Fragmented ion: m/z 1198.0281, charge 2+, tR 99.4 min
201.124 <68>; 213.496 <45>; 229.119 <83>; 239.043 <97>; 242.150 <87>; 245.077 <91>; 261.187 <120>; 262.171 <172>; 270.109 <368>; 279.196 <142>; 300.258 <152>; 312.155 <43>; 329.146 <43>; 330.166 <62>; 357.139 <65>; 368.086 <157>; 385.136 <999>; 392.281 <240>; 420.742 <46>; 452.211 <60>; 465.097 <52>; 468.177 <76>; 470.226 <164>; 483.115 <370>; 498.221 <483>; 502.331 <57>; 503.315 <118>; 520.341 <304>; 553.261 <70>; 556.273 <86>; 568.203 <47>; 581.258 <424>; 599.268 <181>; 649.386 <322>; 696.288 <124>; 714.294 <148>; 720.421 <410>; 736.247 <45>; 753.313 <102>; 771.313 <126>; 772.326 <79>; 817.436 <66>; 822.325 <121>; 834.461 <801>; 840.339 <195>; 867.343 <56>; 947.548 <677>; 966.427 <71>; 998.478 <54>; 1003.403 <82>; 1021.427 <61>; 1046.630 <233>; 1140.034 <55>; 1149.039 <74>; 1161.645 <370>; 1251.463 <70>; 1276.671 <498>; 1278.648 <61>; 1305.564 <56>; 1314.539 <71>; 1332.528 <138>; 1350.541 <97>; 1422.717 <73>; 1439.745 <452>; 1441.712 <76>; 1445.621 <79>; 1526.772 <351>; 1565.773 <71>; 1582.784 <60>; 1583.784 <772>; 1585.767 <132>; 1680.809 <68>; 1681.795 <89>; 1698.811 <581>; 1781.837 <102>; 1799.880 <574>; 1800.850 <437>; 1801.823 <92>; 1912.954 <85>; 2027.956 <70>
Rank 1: S(ph)AEDLTDGSYDDVLNAEQLQK(+4) [very high, 99%]
Precursor mass error: +0.1 ppm
Intensity explained: 77%
Backbone bonds with an ion: 18 of 20
Interpreted peaks: 385.14 [b4-H3PO4] | 834.46 [y7] | 1583.78 [y14] | 947.55 [y8] | 1698.81 [y15] | 1799.88 [y16] | 1276.67 [y11] | 498.22 [b5-H3PO4] | 1439.75 [y12] | 720.42 [y6] | 483.12 [b4] | 1161.65 [y10] | 270.11 [b3-H3PO4] | 1526.77 [y13] | 649.39 [y5] | 520.34 [y4] | 392.28 [y3] | 1046.63 [y9] | 599.27 [b6-H3PO4] | 262.17 [y2-NH3] | 368.09 [b3] | 714.29 [b7-H3PO4] | 279.20 [y2] | 771.31 [b8-H3PO4] | 261.19 [y2-H2O] | 503.32 [y4-NH3] | 1781.84 [y16-H2O] | 239.04 [b2] | 1350.54 [b13-H3PO4] | 245.08 [int ED] | 1681.80 [y15-NH3] | 242.15 [int QL] | 1912.95 [y17] | 229.12 [int DL] | 1149.04 [precursor-H3PO4^2+] | 1422.72 [y12-NH3] | 1565.77 [y14-H2O] | 1251.46 [b12-H3PO4] | 2027.96 [y18] | 201.12 [int DL-CO] | 1680.81 [y15-H2O] | 817.44 [y7-NH3] | 330.17 [int DLT] | 1021.43 [b10-H3PO4] | 502.33 [y4-H2O] | 465.10 [b4-H2O] | 329.15 [int AEQ] | 312.16 [int DLT-H2O]

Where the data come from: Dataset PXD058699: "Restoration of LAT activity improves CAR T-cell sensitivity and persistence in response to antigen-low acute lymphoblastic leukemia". Taxonomy: Homo sapiens. Protein cleavage by trypsin. The spectra come from Q Exactive HF-X, and fragmentation was by HCD.